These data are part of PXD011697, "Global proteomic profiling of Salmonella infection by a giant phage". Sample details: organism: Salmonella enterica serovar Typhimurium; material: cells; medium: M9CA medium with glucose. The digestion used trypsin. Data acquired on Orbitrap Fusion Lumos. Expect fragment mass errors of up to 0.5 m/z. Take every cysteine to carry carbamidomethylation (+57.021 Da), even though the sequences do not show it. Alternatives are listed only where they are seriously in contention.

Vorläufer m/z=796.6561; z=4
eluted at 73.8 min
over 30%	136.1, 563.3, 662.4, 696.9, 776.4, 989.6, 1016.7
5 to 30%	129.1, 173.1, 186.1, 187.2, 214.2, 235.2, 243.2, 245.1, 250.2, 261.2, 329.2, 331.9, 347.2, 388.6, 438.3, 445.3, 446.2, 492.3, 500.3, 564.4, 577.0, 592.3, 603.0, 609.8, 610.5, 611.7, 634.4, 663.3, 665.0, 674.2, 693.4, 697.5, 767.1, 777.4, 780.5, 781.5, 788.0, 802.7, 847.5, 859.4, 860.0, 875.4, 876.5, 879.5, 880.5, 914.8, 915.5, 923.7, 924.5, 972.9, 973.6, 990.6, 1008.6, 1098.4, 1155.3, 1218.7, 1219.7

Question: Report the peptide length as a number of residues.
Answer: 29 residues long.

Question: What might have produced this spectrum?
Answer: RGDYAVNVNYSVQNAGEKPLEVSTFGQLK, 99%

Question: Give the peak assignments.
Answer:
445.3	y4
592.3	y5
693.4	y6
780.5	y7
879.5	y8
1008.6	y9
1218.7	y11
767.1	y14 2+
802.7	y15 2+
859.4	y16 2+
923.7	y17 2+
1016.7	y19 2+
1098.4	y20 2+
1155.3	y21 2+
214.2	b2
329.2	b3
492.3	b4
563.3	b5
662.4	b6
331.9	b6 2+
776.4	b7
875.4	b8
438.3	b8 2+
989.6	b9
577.0	b10 2+
243.2	y2-NH3
186.1	a2
634.4	a6
847.5	a8
129.1	a1 or y1-H2O
136.1	Imm-Y
564.4	b5 isotope
663.3	b6 isotope
777.4	b7 isotope
781.5	y7 isotope
876.5	b8 isotope
1219.7	y11 isotope

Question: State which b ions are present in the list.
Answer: b2, b3, b4, b5, b6, b7, b8, b9 and b10.

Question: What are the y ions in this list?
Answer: y4, y5, y6, y7, y8, y9, y11, y14, y15, y16, y17, y19, y20 and y21.

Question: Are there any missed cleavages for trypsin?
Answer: n = 1; after R1.

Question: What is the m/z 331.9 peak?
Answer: The m/z 331.9 peak is b6 2+, meaning the first 6 residues (RGDYAV), charge 2+.